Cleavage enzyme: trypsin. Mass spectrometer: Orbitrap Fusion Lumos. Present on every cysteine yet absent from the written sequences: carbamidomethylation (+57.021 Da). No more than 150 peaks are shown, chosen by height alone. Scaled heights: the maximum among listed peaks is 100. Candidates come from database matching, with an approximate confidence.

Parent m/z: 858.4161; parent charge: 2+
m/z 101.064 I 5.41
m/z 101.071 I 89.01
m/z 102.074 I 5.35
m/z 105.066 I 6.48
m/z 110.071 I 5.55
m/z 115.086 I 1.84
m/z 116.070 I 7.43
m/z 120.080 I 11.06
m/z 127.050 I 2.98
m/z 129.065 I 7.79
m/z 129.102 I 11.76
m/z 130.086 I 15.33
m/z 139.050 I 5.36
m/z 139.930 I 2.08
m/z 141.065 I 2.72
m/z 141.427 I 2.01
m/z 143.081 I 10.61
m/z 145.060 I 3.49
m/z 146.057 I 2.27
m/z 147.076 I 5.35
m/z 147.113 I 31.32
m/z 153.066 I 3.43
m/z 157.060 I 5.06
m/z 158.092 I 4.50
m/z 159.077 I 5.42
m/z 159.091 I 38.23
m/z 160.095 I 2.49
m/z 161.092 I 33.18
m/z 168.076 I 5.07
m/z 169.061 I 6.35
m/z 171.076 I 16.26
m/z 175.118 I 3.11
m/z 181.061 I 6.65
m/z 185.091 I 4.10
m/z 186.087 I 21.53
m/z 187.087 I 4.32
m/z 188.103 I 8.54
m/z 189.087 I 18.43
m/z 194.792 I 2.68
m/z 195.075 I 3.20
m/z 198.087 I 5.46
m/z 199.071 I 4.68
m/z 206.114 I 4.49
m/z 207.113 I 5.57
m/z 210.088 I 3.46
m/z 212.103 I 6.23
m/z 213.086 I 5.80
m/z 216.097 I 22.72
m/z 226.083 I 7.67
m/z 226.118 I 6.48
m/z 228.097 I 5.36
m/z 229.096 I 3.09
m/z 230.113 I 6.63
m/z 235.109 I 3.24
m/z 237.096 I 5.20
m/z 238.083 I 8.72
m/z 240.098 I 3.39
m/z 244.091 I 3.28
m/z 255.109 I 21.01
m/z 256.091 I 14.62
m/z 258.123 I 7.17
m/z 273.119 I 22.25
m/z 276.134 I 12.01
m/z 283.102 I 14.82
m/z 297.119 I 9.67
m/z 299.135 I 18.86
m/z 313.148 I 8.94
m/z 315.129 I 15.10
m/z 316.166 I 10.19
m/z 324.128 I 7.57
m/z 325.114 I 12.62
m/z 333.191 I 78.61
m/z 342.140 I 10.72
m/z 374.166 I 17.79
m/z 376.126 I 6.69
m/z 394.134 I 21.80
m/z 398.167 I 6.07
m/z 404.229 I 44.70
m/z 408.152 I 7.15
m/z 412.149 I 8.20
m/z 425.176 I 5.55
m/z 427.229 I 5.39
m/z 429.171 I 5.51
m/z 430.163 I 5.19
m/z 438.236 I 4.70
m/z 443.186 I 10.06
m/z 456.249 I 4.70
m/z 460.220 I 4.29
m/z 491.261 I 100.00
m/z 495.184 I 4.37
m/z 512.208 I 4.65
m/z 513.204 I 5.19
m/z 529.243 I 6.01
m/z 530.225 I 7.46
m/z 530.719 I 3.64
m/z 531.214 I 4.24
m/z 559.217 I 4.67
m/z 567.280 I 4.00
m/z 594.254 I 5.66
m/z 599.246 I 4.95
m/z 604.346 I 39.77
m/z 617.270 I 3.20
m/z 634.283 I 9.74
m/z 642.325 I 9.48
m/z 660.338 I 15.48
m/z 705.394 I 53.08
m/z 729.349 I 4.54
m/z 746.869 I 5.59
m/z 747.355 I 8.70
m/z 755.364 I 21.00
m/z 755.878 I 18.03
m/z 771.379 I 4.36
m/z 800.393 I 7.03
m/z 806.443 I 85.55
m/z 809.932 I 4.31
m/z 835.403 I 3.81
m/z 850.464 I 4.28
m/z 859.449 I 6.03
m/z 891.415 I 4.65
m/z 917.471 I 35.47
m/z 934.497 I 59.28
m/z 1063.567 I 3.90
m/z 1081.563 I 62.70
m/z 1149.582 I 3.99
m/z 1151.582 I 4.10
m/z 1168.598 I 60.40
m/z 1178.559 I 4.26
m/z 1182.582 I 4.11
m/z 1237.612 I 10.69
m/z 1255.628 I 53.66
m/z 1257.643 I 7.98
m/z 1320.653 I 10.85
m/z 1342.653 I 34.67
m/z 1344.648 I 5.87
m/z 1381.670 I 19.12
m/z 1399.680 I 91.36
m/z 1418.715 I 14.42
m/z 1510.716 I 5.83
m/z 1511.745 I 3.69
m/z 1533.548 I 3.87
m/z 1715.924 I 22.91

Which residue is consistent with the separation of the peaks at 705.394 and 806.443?
gap=101.049; residue=threonine (T); residue mass=101.048

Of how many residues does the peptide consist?
16 residues long.

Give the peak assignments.
y1 147.113 | y2 333.191 | y3 404.229 | y4 491.261 | y5 604.346 | y6 705.394 | y7 806.443 | y8 934.497 | y9 1081.563 | y10 1168.598 | y11 1255.628 | y12 1342.653 | y13 1399.680 | b2 189.087 | b4 374.166 | y1-H2O 129.102 | y1-NH3 130.086 | y2-NH3 316.166 | y8-NH3 917.471 | y11-H2O 1237.612 | y13-H2O 1381.670 | y14-NH3 1510.716 | y14-H2O²⁺ 755.364 | b2-H2O 171.076 | b3-H2O 299.135 | b5-H2O 443.186 | b6-H2O 530.225 | a2 161.092 | int(GS-H2O) 127.050 | int(SA-H2O) 141.065 | int(GS) 145.060 | int(QG-CO) 158.092 | int(SA) 159.077 | int(QG) 186.087 | int(SQ-CO) 188.103 | int(SQ-H2O) 198.087 | int(SF-CO) 207.113 | int(QT-H2O) 212.103 | int(SQ) 216.097 | int(QT) 230.113 | int(SF) 235.109 | int(SQG-H2O) 255.109 | int(AW) 258.123 | int(SQG) 273.119 | int(FQ) 276.134 | Q immonium 101.071 | F immonium 120.080 | W immonium 159.091 | Q immonium+i 102.074 | W immonium+i 160.095

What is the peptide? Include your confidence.
TSQGSSSFQTTLSAWK
P(correct): 99%

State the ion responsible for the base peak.
Assignment for m/z 491.261: y4, i.e. the last 4 residues (SAWK), charge 1+.

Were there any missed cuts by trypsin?
No missed sites.

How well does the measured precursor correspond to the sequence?
With a calculated m/z of 858.4154, the error comes to +0.8 ppm.

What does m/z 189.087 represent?
The m/z 189.087 peak is b2, meaning the first 2 residues (TS), charge 1+.